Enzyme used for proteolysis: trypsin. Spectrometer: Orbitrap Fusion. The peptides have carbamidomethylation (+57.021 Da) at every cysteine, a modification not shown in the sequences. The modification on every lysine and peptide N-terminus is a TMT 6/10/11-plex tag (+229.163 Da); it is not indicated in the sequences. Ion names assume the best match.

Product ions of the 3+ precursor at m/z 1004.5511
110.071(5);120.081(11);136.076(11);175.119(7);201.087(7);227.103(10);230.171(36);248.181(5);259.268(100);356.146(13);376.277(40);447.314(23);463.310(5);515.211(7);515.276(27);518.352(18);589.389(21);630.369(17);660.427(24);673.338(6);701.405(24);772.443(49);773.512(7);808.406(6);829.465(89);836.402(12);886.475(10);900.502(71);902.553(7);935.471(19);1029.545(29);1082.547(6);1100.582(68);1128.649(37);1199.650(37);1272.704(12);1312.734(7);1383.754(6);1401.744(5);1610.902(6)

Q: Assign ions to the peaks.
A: 376.277 y1, 447.314 y2, 518.352 y3, 589.389 y4, 660.427 y5, 773.512 y6, 902.553 y7, 1128.649 y9, 1272.704 y11, 1401.744 y12, 630.369 b4, 701.405 b5, 772.443 b6, 829.465 b7, 900.502 b8, 1029.545 b9, 1100.582 b10, 1199.650 b11, 1312.734 b12, 1610.902 b15, 201.087 int EA, 227.103 int PE, 356.146 int PEE, 230.171 cleaved tag

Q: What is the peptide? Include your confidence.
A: ASLEAAGAEAVLANLEGSPEEIAAAAK
Conf.: near certain, 99%
Not ruled out: none close

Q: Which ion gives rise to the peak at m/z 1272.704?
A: The ion y11 accounts for m/z 1272.704: the last 11 residues (GSPEEIAAAAK), charge 1+.

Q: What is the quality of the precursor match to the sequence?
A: The calculated m/z comes out at 1004.5482, for an error of +2.9 ppm.

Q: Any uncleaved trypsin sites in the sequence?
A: No, none.

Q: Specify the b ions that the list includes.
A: b4, b5, b6, b7, b8, b9, b10, b11, b12 and b15.